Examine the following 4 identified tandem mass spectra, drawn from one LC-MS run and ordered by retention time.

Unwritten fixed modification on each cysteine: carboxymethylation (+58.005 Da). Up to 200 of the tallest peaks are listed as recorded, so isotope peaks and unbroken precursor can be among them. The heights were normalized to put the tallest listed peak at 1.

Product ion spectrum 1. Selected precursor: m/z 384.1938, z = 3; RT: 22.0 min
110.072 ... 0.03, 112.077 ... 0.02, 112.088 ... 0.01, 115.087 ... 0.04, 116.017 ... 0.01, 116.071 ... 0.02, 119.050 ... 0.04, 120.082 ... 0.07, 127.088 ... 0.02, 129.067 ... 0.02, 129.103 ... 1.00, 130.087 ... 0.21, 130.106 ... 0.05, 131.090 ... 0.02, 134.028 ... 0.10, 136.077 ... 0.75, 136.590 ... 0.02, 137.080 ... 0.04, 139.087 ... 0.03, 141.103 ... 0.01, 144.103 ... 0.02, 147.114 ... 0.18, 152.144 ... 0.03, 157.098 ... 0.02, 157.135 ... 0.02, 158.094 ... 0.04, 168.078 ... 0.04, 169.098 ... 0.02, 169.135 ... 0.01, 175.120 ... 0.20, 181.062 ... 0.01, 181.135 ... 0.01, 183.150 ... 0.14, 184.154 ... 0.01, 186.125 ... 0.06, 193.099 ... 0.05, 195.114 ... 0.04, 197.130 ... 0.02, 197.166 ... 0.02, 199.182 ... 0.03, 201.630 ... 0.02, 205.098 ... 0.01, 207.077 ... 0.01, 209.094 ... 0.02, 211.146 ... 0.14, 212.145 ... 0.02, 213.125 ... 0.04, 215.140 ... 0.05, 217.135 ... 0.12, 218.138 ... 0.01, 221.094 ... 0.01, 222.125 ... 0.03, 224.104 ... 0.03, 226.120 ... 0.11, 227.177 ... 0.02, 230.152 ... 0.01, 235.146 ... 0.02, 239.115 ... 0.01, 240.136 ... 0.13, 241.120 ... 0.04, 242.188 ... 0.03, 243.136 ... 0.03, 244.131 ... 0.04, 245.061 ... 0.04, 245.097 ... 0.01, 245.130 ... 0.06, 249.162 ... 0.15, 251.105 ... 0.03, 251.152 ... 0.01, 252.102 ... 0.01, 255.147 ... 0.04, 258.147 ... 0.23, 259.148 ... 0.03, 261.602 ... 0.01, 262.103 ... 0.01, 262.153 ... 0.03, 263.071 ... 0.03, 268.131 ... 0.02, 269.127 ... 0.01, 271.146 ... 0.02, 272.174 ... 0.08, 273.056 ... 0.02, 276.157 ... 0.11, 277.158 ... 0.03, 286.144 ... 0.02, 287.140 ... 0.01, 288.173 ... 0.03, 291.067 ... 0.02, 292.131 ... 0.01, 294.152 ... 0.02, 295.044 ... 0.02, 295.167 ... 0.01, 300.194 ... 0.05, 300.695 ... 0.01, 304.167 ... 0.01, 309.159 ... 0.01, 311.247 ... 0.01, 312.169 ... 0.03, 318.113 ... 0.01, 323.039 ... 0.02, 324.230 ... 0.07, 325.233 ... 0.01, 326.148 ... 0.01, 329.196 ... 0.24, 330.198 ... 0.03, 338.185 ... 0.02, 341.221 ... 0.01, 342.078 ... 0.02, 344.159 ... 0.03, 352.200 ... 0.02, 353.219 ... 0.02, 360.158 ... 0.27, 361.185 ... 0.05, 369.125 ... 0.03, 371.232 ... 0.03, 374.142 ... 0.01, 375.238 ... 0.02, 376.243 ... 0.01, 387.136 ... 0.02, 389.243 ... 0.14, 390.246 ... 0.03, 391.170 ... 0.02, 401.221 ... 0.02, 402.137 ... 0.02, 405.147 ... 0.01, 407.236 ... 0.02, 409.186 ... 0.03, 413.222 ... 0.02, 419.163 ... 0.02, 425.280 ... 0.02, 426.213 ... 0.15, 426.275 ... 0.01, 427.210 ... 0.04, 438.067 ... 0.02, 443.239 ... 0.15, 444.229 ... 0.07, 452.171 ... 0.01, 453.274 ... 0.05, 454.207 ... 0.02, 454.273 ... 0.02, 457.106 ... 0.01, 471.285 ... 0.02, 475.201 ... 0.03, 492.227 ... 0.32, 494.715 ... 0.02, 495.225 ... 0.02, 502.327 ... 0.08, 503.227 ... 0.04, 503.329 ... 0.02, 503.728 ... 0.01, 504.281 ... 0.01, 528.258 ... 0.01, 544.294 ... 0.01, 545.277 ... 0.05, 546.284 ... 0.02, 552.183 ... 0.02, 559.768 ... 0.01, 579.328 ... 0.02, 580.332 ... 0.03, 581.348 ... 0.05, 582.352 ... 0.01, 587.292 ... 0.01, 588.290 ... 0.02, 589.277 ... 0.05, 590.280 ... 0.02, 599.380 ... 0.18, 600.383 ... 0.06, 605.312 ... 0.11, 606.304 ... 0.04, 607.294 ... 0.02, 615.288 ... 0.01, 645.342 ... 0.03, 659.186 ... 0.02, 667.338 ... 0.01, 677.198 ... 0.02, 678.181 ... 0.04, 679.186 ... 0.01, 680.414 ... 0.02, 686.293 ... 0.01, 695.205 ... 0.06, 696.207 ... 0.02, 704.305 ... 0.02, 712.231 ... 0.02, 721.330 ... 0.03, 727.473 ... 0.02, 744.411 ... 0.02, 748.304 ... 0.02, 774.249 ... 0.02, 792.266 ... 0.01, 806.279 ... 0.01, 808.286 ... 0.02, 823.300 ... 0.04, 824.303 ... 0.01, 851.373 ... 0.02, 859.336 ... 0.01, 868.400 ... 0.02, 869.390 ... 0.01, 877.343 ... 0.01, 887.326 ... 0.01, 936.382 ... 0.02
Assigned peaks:
136.077,Imm-Y
360.158,PFD internal
329.196,y3
175.120,y1
443.239,y4
426.213,y4-NH3
272.174,y2
120.082,Imm-F
186.125,b2
589.277,y5-NH3
545.277,b5
255.147,y2-NH3
158.094,y1-NH3
137.080,Imm-Y iso1
606.304,y5
222.125,y4++
330.198,y3 iso1
312.169,y3-NH3
721.330,y6
704.305,y6-NH3
413.222,b4-NH3
136.590,y2++
169.098,b2-NH3
590.280,y5-NH3 iso1
868.400,y7
851.373,y7-NH3
546.284,b5 iso1
269.127,NGP internal
112.088,Imm-R-NH3
Proposed sequence: GKPFDYNGPR, confident, 98%
Likely also present: LKECCDKPLLEK, 4+, precursor 384.44. Ions: y1 147.114, b2 242.188, y2 276.157, b3 371.232, y3 389.243, y4 502.327, y5 599.380, y6 727.473, b6 808.286, b7 936.382

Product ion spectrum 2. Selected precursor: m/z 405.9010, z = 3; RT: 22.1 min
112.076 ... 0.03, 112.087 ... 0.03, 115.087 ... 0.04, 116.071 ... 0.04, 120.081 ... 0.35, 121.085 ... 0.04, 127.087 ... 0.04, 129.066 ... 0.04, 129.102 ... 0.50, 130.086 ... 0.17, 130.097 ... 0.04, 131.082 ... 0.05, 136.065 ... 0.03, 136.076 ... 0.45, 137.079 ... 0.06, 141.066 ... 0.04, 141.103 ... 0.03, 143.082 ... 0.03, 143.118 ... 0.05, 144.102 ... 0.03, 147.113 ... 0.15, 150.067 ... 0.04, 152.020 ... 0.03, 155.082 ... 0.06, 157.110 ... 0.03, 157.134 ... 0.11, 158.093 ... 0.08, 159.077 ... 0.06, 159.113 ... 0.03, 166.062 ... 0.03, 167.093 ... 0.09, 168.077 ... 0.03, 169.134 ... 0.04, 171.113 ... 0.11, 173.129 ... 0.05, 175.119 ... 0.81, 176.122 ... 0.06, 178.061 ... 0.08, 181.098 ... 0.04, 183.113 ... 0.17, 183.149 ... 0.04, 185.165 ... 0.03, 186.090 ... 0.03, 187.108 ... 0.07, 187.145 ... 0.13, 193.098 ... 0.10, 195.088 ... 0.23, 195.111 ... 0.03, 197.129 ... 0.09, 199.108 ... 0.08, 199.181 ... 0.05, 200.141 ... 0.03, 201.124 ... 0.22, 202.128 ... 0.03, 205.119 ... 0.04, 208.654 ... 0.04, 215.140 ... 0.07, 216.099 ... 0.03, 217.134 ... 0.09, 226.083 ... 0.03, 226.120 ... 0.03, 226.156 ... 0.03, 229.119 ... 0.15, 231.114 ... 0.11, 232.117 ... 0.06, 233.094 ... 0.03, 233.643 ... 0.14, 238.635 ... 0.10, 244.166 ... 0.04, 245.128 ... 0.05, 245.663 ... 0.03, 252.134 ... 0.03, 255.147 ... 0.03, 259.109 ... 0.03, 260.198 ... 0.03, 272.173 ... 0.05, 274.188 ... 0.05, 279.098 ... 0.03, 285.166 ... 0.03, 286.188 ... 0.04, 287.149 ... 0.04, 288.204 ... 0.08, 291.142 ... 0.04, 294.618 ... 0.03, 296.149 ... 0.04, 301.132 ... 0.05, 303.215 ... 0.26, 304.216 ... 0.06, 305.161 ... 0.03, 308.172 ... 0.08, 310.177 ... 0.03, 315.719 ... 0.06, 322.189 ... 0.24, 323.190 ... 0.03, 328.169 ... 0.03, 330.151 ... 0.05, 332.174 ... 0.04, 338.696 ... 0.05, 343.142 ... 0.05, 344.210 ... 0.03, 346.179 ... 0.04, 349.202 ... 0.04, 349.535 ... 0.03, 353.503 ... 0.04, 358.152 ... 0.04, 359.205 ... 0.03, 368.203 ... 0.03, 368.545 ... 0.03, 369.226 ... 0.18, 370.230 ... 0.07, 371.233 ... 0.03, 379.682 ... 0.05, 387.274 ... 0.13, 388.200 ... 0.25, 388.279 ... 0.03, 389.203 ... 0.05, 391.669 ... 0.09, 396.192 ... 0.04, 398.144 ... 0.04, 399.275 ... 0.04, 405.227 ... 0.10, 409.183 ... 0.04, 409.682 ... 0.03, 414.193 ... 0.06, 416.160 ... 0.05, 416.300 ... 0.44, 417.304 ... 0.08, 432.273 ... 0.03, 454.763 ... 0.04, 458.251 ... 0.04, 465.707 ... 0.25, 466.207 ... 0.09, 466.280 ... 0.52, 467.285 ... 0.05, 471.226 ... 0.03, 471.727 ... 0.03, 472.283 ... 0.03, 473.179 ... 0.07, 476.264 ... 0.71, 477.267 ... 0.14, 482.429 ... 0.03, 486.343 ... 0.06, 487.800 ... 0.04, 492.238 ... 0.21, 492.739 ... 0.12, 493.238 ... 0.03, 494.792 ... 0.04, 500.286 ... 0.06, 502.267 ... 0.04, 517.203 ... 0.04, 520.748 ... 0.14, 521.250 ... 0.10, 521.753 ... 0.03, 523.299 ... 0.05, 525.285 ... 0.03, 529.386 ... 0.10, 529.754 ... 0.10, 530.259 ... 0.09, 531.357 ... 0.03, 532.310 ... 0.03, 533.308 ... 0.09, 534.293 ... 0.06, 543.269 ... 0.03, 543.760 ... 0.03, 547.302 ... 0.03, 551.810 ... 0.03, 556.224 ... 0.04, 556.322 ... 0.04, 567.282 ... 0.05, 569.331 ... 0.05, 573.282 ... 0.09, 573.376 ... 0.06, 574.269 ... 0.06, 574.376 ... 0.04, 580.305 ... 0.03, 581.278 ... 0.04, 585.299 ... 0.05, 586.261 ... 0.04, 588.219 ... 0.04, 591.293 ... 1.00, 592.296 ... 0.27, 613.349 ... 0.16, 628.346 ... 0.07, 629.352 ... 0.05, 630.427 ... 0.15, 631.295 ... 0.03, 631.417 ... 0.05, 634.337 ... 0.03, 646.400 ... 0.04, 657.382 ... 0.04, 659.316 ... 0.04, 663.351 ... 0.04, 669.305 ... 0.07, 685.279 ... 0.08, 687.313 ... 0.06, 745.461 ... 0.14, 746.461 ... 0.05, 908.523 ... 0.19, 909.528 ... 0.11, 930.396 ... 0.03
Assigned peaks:
175.119,y1
136.076,Imm-Y
416.300,y3
303.215,y2
908.523,y7
630.427,y5
745.461,y6
909.528,y7 iso1
171.113,b2
529.386,y4
308.172,b3
417.304,y3 iso1
158.093,y1-NH3
669.305,b6-H2O
473.179,GHYD internal
315.719,y5++
137.079,Imm-Y iso1
687.313,b6
176.122,y1 iso1
304.216,y2 iso1
416.160,HYD internal
143.118,a2
746.461,y6 iso1
523.299,y8++
349.202,y8+++
454.763,y7++
286.188,y2-NH3
399.275,y3-NH3
358.152,GHY internal
517.203,HYDT internal
659.316,a6
586.261,b5
208.654,y3++
112.087,Imm-R-NH3
200.141,y3-NH3++
349.535,y8+++ iso1
157.110,y1-H2O
551.810,y9++
Proposed sequence: LGHYDTLIKR, confident, 99%

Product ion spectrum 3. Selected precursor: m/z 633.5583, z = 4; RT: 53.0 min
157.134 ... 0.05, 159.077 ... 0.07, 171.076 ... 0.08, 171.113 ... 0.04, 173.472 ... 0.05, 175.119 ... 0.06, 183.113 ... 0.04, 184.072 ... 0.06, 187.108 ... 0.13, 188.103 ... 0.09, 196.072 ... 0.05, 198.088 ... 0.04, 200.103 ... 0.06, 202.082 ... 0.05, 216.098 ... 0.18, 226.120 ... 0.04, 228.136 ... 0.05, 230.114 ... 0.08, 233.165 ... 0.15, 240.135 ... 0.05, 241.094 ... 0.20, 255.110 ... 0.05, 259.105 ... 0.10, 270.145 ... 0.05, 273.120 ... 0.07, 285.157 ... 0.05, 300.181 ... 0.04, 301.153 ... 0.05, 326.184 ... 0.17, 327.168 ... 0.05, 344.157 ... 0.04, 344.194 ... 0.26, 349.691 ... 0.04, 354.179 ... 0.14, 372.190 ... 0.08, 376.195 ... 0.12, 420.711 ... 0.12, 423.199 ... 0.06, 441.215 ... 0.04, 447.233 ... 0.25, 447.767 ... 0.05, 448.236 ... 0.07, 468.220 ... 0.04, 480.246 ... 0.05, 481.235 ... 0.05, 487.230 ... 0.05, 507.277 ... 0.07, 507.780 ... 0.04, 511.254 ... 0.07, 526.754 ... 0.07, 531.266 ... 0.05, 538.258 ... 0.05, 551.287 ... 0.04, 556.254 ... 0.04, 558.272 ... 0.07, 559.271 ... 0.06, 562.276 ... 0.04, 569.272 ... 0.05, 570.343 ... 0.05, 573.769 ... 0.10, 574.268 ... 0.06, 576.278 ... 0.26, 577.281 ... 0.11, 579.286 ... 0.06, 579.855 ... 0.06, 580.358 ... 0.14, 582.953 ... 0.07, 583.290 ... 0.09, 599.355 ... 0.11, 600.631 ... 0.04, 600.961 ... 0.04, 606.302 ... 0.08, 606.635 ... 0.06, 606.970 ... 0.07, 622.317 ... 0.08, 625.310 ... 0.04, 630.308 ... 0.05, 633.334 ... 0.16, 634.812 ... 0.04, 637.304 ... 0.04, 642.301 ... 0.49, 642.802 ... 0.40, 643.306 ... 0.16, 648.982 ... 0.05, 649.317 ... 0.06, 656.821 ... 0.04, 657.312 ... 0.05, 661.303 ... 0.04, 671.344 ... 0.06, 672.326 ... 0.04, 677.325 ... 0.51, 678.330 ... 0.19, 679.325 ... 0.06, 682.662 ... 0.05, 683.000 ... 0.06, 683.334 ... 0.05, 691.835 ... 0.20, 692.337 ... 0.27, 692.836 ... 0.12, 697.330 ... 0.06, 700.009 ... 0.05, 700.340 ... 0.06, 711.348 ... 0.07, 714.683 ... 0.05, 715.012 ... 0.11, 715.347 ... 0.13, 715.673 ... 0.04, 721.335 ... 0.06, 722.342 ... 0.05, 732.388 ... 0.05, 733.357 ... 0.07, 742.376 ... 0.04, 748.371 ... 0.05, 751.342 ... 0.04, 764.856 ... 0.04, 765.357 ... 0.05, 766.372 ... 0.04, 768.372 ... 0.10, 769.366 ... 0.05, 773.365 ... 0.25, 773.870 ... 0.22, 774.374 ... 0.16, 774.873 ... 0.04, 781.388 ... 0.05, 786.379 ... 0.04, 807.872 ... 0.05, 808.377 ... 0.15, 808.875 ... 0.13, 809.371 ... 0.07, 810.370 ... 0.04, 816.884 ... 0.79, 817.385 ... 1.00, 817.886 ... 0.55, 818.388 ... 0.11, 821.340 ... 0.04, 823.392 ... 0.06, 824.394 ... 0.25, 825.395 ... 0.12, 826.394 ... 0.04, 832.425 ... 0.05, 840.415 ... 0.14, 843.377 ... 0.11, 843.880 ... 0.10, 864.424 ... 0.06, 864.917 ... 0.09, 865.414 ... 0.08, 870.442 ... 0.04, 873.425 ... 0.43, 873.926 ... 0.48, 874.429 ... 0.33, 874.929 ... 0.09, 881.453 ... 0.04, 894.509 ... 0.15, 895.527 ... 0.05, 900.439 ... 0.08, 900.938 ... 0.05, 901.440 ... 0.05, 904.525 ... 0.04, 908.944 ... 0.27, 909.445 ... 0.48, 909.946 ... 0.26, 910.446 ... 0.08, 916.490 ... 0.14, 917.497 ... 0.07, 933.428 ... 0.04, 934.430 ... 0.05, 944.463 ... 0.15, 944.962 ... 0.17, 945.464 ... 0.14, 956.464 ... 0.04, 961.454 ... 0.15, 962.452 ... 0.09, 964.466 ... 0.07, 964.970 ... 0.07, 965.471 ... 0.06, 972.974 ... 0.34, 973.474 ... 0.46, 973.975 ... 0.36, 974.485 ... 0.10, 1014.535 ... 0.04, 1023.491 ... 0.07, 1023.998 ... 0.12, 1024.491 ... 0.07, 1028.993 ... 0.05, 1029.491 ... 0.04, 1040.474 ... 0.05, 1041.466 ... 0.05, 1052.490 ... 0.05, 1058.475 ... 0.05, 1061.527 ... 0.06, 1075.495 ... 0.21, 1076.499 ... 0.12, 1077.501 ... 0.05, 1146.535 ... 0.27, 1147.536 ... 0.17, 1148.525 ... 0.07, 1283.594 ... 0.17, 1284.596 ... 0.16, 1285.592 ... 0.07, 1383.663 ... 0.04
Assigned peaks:
817.385,y15++ iso1
816.884,y15++
817.886,y15++ iso2
677.325,y7
642.301,y12++
909.445,y17++ iso1
873.926,y16++ iso1
973.474,y19++ iso1
873.425,y16++
642.802,y12++ iso1
973.975,y19++ iso2
972.974,y19++
874.429,y16++ iso2
692.337,y13++ iso1
908.944,y17++
1146.535,y11
576.278,y6
909.946,y17++ iso2
344.194,a5
773.365,y14++
447.233,y5
824.394,y8
773.870,y14++ iso1
1075.495,y10
241.094,b4-H2O
691.835,y13++
678.330,y7 iso1
216.098,NT internal
1147.536,y11 iso1
1283.594,y12
944.962,y18++ iso1
774.374,y14++ iso2
643.306,y12++ iso2
1284.596,y12 iso1
961.454,y9
808.377,y15-NH3++
944.463,y18++
354.179,b5-H2O
945.464,y18++ iso2
808.875,y15-NH3++ iso1
1023.998,y20++ iso1
376.195,y4
692.836,y13++ iso2
825.395,y8 iso1
1076.499,y10 iso1
818.388,y15++ iso3
577.281,y6 iso1
768.372,b10-H2O
259.105,b4
573.769,y11++
962.452,y9 iso1
864.917,y16-NH3++
583.290,y23++++
188.103,NT-CO internal
874.929,y16++ iso3
900.439,y17-NH3++
230.114,TGA internal
606.302,y17+++
910.446,y17++ iso3
865.414,y16-NH3++ iso1
372.190,b5
964.466,y19-NH3++
558.272,y6-H2O
809.371,y15-NH3++ iso2
1024.491,y20++ iso2
448.236,y5 iso1
606.970,y17+++ iso2
273.120,NTG internal
159.077,TG internal
964.970,y19-NH3++ iso1
1023.491,y20++
1285.592,y12 iso2
649.317,y19+++ iso1
683.000,y20+++ iso1
697.330,b9-H2O
965.471,y19-NH3++ iso2
864.424,y16-H2O++
175.119,y1
574.268,y11++ iso1
184.072,b3-H2O
559.271,y6-H2O iso1
606.635,y17+++ iso1
200.103,GAA internal
1058.475,y10-NH3
569.272,b7-H2O
900.938,y17-NH3++ iso1
487.230,SYVH internal
807.872,y15-H2O++
765.357,y14-NH3++ iso1
683.334,y20+++ iso2
301.153,TGAA internal
228.136,LN internal
202.082,b3
682.662,y20+++
481.235,y9++
1077.501,y10 iso2
648.982,y19+++
285.157,GLN internal
255.110,NTG-H2O internal
901.440,y17-NH3++ iso2
468.220,b6-H2O
344.157,NTGA internal
764.856,y14-NH3++
774.873,y14++ iso3
171.113,GL internal
826.394,y8 iso2
881.453,b11-H2O
786.379,b10
198.088,NT-H2O internal
Proposed sequence: GGSGLNTGAALSYVHANHFTEAGGSR, confident, 99%

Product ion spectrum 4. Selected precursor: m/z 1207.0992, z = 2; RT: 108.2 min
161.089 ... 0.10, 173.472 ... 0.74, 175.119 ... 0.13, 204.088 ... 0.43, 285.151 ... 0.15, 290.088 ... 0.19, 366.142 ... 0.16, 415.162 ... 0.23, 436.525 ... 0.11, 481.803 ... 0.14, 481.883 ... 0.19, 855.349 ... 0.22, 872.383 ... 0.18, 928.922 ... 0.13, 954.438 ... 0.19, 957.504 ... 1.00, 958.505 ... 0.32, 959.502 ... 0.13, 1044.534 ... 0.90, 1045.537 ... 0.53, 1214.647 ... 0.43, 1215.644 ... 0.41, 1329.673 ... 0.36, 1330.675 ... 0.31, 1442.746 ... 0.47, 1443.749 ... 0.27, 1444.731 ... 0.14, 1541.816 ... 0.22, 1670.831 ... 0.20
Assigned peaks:
957.504,y8
1044.534,y9
1045.537,y9 iso1
1442.746,y13
1214.647,y11
1215.644,y11 iso1
1329.673,y12
958.505,y8 iso1
1330.675,y12 iso1
1443.749,y13 iso1
415.162,b4
1541.816,y14
855.349,b8-NH3
1670.831,y15
954.438,b9-NH3
872.383,b8
175.119,y1
959.502,y8 iso2
Proposed sequence: NANDITNEVLDGLSPIQTDVER, fairly confident, 90%

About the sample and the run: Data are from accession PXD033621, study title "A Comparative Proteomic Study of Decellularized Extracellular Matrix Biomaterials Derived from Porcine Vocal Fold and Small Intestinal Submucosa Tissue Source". Sample from Sus scrofa. Experimental condition: material: vocal fold; treatment: decellularized. Cleavage enzyme: trypsin. Instrument | Orbitrap Fusion.